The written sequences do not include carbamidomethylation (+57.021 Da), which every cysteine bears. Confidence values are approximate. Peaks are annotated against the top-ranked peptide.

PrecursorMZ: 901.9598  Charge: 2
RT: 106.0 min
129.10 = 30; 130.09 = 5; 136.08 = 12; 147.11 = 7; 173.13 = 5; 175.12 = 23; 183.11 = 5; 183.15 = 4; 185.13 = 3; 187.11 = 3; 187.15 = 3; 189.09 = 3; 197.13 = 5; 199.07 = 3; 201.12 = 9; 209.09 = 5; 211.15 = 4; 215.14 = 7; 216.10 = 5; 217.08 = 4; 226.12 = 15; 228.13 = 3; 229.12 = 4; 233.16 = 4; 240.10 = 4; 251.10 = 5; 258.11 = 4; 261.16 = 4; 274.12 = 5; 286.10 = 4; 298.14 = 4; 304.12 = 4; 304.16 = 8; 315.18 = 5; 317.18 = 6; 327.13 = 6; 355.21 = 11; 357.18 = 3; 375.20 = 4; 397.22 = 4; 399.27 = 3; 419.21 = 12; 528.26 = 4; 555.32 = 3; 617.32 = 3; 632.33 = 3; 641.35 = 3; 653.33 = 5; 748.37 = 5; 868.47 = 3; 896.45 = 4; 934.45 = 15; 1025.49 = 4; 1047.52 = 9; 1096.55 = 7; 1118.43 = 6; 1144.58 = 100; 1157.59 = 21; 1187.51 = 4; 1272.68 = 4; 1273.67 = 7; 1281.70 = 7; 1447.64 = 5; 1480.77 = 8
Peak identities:
175.12 y1 +R
304.16 y2 +E
617.32 y5 +LAE
748.37 y6 +M
934.45 y7 +W
1047.52 y8 +I
1144.58 y9 +P
1272.68 y10 +K
201.12 b2 +IS
183.11 b2-H2O
298.14 b3-H2O
173.13 a2
286.10 internal SDT-H2O
304.12 internal SDT
397.22 internal PIW
528.26 internal PIWM
641.35 internal PIWML
Proposed peptides:
1. ISDTNKPIWMLAEER 99%
PTMs: none; Cleavages seen: 9 of 14; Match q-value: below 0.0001; Observed mass: 1801.905 Da

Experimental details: The material is from Schistosoma mansoni. Conditions of this sample: material: male head; time: adult, 45 days after mouse infection; sex: male. Cleavage enzyme: trypsin.